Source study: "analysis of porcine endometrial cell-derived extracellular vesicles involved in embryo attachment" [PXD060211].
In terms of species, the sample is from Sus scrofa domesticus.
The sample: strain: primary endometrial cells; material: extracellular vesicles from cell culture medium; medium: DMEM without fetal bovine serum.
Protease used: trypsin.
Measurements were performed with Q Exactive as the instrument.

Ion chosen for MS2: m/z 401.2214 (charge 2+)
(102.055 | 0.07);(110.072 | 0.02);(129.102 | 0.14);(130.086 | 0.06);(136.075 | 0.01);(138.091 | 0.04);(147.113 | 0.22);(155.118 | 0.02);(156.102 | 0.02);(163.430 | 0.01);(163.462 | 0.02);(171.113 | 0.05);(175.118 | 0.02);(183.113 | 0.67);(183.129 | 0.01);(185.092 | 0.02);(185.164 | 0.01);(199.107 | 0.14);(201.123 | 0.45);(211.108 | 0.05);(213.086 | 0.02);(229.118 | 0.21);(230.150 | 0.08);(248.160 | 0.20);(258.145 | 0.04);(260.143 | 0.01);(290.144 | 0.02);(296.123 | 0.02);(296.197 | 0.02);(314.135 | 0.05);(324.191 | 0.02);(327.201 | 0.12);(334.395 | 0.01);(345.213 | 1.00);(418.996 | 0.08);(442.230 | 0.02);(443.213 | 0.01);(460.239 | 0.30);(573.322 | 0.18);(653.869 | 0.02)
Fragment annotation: a1 at 102.055; y1-H2O at 129.102; y1-NH3 at 130.086; y1 at 147.113; int(PT-CO) at 171.113; int(DP-CO) at 185.092; int(PT) at 199.107; a2 at 201.123; b2-H2O at 211.108; int(DP) at 213.086; b2 at 229.118; y2-H2O at 230.150; y2 at 248.160; int(DPT-H2O) at 296.123; int(DPT) at 314.135; b3-H2O at 324.191; y3-H2O at 327.201; y3 at 345.213; y4-H2O at 442.230; y4-NH3 at 443.213; y4 at 460.239; y5 at 573.322
Rank 1: EVIDPTK
Assignment confidence: very strong, 99%
PTMs: none
Molecular formula: C35H60N8O13
Backbone bonds with an ion: 5 of 6
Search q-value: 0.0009